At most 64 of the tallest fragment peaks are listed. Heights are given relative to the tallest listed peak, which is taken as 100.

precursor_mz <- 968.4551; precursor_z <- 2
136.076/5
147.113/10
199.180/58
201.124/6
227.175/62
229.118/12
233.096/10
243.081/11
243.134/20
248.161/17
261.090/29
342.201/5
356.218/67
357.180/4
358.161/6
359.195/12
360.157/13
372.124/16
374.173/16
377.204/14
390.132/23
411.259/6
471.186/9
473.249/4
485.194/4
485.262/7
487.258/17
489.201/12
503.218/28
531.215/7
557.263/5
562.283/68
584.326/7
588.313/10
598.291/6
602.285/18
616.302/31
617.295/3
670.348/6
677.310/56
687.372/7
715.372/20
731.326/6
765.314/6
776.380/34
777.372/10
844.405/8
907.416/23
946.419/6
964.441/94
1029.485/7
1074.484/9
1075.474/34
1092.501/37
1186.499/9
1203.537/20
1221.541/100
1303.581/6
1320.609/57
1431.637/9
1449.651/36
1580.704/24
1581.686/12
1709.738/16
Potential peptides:
- LLEMEVEQGMVDGQETK [0.99]
Modified residues: none | Elemental formula: C80H134N20O31S2 | Error: -0.5 ppm | Explained intensity: 89% | Backbone bonds with an ion: 15 of 16 | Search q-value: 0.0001 | Organism: Psylliodes chrysocephalus | Stretches of unproven order: none
Fragment ions:
y_1	147.113
y_2	248.161
y_3	377.204
y_5	562.283
y_6	677.310
y_7	776.380
y_8	907.416
y_9	964.441
y_10	1092.501
y_11	1221.541
y_12	1320.609
y_13	1449.651
y_14	1580.704
y_15	1709.738
b_2	227.175
b_3	356.218
b_4	487.258
b_5	616.302
b_6	715.372
b_7	844.405
b_9	1029.485
b_13	1431.637
y_3-H2O	359.195
y_10-H2O	1074.484
y_10-NH3	1075.474
y_11-H2O	1203.537
y_12-NH3	1303.581
b_5-H2O	598.291
a_2	199.180
a_6	687.372
int(EV-CO)	201.124
int(EV)	229.118
int(EM-CO)	233.096
int(EM-H2O)	243.081
int(LE)	243.134
int(EM)	261.090
int(VEQ)	357.180
int(EVE)	358.161
int(MEV)	360.157
int(EME-H2O)	372.124
int(LEM)	374.173
int(EME)	390.132
int(EMEV)	489.201
int(LEME)	503.218

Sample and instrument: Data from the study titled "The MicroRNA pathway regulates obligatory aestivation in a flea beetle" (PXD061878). The sample under study is from Psylliodes chrysocephalus. Conditions of this sample: material: whole body, adult females (pool of 4). The digestion used trypsin. The instrument in this experiment was Q Exactive; ions were fragmented by HCD.